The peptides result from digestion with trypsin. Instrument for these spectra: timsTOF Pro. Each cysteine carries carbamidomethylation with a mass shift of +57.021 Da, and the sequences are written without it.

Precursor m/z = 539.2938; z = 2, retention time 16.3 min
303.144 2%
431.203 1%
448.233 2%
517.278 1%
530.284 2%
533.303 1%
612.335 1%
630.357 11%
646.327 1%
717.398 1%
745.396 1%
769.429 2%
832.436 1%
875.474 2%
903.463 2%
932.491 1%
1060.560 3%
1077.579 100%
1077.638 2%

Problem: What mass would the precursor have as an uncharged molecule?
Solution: With 1.00728 as the proton mass, (m/z − 1.00728) × 2 = 1076.573 Da.

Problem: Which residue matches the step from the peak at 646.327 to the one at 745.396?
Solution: The spacing of 99.069 matches valine (V), whose residue mass is 99.068.

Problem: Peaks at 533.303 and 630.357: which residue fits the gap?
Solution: The residue mass of proline (P) is 97.053, which matches the gap of 97.054.

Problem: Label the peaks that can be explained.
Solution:
y_5: 533.303
y_6: 630.357
b_4: 448.233
b_6: 646.327
b_7: 745.396
b_8: 832.436
b_9: 903.463
y_6-H2O: 612.335
y_7-NH3: 769.429
y_8-NH3: 932.491
b_4-NH3: 431.203
a_9: 875.474
precursor-H2O^2: 530.284
precursor: 1077.579

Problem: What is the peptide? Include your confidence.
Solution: AGYRPTVSAR
Posterior probability: 0.99

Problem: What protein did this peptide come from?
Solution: Type I secretion outer membrane protein rsaFb (rsaFb, A0A0H3C7S5), residues 273 to 282.

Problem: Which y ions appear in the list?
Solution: y5 and y6.